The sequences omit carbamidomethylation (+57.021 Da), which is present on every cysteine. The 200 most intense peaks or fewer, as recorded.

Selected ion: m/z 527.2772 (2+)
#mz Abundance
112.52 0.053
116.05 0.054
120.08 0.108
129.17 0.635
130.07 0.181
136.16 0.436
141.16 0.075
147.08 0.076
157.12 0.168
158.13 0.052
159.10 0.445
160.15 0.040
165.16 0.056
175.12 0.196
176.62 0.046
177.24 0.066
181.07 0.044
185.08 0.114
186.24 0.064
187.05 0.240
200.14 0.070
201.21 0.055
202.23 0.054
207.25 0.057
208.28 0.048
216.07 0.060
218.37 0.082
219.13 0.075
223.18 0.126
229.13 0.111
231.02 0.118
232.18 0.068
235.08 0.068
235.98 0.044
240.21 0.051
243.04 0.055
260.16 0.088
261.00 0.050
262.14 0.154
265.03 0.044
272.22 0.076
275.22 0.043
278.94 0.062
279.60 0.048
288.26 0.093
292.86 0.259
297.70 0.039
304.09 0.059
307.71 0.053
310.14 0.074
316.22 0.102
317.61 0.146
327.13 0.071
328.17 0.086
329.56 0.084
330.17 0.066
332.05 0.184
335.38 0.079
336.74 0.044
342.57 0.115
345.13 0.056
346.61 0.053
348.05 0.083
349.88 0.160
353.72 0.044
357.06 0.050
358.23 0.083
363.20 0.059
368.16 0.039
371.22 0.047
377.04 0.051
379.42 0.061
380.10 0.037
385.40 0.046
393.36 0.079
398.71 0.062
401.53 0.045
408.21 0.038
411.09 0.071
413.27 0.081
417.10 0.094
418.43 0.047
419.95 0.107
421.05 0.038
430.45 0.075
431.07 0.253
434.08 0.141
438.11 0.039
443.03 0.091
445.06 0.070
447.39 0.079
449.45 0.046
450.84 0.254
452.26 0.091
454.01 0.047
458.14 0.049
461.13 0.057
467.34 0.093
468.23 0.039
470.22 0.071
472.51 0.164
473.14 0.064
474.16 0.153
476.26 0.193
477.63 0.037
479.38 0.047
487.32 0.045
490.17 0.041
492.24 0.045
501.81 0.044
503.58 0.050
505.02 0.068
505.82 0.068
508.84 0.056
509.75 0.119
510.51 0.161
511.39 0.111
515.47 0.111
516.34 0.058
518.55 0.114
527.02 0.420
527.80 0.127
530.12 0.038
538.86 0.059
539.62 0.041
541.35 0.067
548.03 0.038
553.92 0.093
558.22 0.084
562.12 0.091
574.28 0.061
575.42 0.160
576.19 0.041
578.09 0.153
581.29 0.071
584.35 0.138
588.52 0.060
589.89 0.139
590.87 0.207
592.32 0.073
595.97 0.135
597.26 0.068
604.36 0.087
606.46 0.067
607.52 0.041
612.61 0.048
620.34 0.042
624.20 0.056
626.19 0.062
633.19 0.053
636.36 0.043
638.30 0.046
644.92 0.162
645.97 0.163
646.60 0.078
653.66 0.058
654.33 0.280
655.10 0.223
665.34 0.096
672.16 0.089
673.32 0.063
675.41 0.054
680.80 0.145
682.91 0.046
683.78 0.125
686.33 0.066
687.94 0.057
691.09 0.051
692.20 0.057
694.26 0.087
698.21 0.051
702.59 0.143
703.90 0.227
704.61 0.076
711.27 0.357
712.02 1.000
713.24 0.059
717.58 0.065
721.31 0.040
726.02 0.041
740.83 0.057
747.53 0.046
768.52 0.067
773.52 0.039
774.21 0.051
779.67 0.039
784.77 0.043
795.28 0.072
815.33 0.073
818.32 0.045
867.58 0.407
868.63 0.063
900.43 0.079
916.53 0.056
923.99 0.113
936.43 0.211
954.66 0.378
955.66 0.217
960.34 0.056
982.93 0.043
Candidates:
1. VSYEVLTDK - 99%
Modifications: none | Calculated mass: 1052.5390 Da | Matched intensity: 19% | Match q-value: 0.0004 | Species: Methylorubrum extorquens
Peak identities: 147.08 y1, 262.14 y2, 363.20 y3, 476.26 y4, 575.42 y5, 288.26 y5++, 867.58 y7, 954.66 y8, 187.05 b2, 129.17 y1-H2O, 332.05 b3-H2O, 159.10 a2, 518.55 prec-H2O++, 136.16 imm Y, 868.63 y7 isotope, 955.66 y8 isotope

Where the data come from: The sample is from Methylorubrum extorquens PA1. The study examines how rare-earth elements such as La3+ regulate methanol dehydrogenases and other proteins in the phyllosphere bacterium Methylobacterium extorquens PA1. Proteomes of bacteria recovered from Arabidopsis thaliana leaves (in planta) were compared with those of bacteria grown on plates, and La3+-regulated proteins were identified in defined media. Experimental condition: strain: PA1; material: bacterial cells. Digestion of the proteins employed trypsin. Spectra from Orbitrap Fusion, fragmentation method HCD. Fragments were measured at unit resolution, so match them within 0.5 m/z.